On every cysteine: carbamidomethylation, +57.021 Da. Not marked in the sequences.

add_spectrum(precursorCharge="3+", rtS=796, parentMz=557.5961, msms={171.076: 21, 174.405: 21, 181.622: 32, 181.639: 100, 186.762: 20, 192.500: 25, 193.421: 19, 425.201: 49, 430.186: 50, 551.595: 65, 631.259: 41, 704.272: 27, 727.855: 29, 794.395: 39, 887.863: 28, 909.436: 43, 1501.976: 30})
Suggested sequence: ESGTHHIDGQAIYDK, good
Modifications: none; Formula: C71H107N21O26; Intensity explained: 49%; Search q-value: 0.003; Neutral mass: 1669.766 Da
Fragment matches: [(425.201, "y3"), (794.395, "y7"), (909.436, "y8"), (727.855, "y13 2+"), (631.259, "b6-H2O"), (430.186, "b8-H2O 2+"), (551.595, "precursor-H2O 3+")]

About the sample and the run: Biological source: Saccharomyces cerevisiae. Sample conditions: strain: BY4741; material: isolated vacuoles; genotype: vps35 deletion; time: stationary phase. Protein cleavage by trypsin. These are HCD spectra acquired on Orbitrap Eclipse.